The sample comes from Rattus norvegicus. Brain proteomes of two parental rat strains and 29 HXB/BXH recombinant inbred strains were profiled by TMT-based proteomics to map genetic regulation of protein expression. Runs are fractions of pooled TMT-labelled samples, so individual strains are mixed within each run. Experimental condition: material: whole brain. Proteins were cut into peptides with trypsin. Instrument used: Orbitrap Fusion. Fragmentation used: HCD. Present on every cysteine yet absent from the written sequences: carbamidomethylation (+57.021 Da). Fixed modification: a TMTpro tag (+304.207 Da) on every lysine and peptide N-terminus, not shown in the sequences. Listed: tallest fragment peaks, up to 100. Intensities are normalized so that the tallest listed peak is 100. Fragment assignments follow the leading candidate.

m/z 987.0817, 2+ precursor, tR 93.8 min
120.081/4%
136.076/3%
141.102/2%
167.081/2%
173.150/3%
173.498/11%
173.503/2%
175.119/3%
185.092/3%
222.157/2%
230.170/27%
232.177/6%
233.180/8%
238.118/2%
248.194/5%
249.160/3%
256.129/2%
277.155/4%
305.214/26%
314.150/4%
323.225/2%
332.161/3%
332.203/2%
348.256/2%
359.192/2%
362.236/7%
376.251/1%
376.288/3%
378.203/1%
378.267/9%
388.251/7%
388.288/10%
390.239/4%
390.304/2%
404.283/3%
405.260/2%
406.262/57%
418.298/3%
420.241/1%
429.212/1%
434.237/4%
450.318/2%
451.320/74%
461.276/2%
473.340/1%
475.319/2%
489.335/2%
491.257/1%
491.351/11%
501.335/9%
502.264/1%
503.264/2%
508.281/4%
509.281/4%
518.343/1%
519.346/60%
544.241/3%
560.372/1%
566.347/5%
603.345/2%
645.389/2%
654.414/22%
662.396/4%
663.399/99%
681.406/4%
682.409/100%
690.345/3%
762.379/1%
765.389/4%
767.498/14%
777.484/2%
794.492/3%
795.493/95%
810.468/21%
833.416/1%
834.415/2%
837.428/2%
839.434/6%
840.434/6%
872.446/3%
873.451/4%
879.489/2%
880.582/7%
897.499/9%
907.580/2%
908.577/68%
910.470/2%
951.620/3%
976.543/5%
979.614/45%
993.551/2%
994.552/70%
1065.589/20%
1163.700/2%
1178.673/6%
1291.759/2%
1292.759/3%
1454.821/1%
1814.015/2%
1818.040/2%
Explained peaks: 120.081 = F immonium, 136.076 = Y immonium, 167.081 = internal-PS-18, 185.092 = internal-PS, 238.118 = internal-APS-18, 249.160 = internal-LY-28, 256.129 = internal-APS, 277.155 = internal-LY, 305.214 = tag ion, 314.150 = internal-PSF-18, 332.161 = internal-PSF, 378.267 = a1, 390.239 = internal-LYL, 406.262 = b1, 429.212 = internal-PSFP, 451.320 = y1, 461.276 = internal-YLLA, 491.351 = a2, 501.335 = b2-18, 519.346 = b2, 544.241 = internal-PSFPD, 566.347 = y2, 645.389 = y3-18, 654.414 = a3, 663.399 = y3, 682.409 = b3, 767.498 = a4, 777.484 = b4-18, 795.493 = b4, 810.468 = y4, 879.489 = y5-18, 880.582 = a5, 897.499 = y5, 908.577 = b5, 951.620 = a6, 976.543 = y6-18, 979.614 = b6, 994.552 = y6, 1065.589 = y7, 1163.700 = b8, 1178.673 = y8, 1291.759 = y9, 1292.759 = b9-18, 1454.821 = y10
Assignment: TLYLLAPSFPDK
Assignment confidence: 0.99
Modifications: only the fixed ones | Molecular formula: C82[13C]14H151N15[15N]4O24 | Monoisotopic mass: 1972.1530 Da | Mass error: -2.1 ppm | Matched intensity: 82% | From protein: Citron rho-interacting kinase (Cit, E9PSL7)